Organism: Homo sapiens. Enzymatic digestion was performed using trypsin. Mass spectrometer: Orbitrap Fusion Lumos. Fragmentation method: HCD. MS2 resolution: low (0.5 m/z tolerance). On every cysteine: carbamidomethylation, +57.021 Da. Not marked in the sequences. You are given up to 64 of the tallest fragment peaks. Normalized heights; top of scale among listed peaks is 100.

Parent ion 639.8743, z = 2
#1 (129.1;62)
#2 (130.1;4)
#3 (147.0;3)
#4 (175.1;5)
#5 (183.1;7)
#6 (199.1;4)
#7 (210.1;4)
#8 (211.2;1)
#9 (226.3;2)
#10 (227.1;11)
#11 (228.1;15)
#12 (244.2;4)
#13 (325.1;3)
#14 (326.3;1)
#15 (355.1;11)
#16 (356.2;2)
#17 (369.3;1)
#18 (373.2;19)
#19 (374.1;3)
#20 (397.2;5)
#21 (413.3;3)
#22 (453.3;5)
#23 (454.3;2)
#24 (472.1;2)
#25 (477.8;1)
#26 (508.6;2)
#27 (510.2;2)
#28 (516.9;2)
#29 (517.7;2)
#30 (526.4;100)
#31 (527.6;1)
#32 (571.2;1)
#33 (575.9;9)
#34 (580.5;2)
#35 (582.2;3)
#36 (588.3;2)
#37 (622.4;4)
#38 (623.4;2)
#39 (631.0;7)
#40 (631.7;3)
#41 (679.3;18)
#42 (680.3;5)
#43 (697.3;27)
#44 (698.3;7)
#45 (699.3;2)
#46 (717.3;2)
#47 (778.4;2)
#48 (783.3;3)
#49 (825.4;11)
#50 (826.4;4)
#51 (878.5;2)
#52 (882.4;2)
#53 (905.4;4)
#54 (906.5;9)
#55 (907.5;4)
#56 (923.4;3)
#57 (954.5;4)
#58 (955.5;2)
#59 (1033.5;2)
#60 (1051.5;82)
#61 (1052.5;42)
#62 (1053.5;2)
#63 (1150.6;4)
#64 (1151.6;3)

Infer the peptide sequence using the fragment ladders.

Neutral precursor mass: 1277.734 Da, from m/z 639.8743 at charge 2+.

With water plus a proton (19.018) as the starting point, the y ladder from the C-terminus reads:
y1 147.0: +128.0 = K/Q
y3 373.2: +226.2 = a mass that would fit E + P, or L/I + L/I
y4 472.1: +98.9 = V
y6 697.3: +225.2 = a mass that would fit K/Q + P
y7 825.4: +128.1 = K/Q
y8 954.5: +129.1 = E
y9 1051.5: +97.0 = P
y10 1150.6: +99.1 = V
From the end of the y ladder to the whole peptide (MH+): 128.1 = K/Q

Take a proton (1.007) as the start and read the b series from the N-terminus:
b2 228.1: +227.1 = a mass that would fit A + R, or K/Q + V, or L/I + N
b3 325.1: +97.0 = P
b? 679.3: +354.2 = an unread stretch
b? 906.5: +227.2 = a mass that would fit A + R, or K/Q + V, or L/I + N
Whole peptide (MH+, less water) minus the last b ion: 354.2 = an unread stretch

Given the precursor mass, the b ion at 679.3 and the y ion at 697.3 break bonds that are 96.9 apart: P
Given the precursor mass, the b ion at 679.3 and the y ion at 472.1 break bonds that are 128.3 apart: K/Q

These steps get as far as (K/Q)VPE(K/Q)P(K/Q)V(226.2 Da)(K/Q), leaving the gaps open.

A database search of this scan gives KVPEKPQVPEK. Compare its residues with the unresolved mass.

Gap 226.2 -> PE (226.095)
The whole peptide comes to 1277.734 Da, against 1277.734 measured.

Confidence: high, 99%
Fragment ions: y1 +K 147.0; y3 +PE 373.2; y4 +V 472.1; y6 +PQ 697.3; y7 +K 825.4; y7(2+) 413.3; y8 +E 954.5; y9 +P 1051.5; y9(2+) 526.4; y10 +V 1150.6; y10(2+) 575.9; b2 +KV 228.1; b3 +P 325.1; b6 +EKP 679.3; b8 +QV 906.5; y1-18 129.1; y3-18 355.1; y9-18 1033.5; b2-18 210.1; a8 878.5; y3 13C 374.1; y6 13C 698.3; y7 13C 826.4; b8 13C 907.5; y8 13C 955.5; y9 13C 1052.5; y10 13C 1151.6